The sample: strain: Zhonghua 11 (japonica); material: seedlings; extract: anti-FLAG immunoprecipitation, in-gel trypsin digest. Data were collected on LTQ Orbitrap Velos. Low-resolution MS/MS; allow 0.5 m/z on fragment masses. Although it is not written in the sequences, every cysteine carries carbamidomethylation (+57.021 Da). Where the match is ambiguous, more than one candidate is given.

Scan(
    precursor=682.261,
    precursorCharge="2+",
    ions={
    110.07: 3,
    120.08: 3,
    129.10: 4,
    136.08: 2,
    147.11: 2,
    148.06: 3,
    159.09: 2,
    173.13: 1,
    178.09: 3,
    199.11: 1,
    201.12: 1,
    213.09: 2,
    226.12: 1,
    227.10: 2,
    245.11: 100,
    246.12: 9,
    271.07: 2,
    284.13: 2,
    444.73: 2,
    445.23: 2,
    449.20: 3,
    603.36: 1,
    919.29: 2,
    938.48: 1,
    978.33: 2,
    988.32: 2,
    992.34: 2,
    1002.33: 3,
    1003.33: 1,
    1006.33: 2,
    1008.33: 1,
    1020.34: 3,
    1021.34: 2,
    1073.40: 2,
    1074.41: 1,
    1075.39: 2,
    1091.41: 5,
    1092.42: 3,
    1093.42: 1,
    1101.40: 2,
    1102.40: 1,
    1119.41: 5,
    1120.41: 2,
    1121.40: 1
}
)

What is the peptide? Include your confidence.
EDIHT(ph)Y(ph)RNR 98%

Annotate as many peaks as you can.
- imm(H), 110.07
- b2-H2O, 227.10
- b2, 245.11
- b8-H3PO4, 1091.41
- b8-H3PO4 isotope, 1092.42
- y7-H2O, 1101.40
- y7, 1119.41
- y7 isotope, 1120.41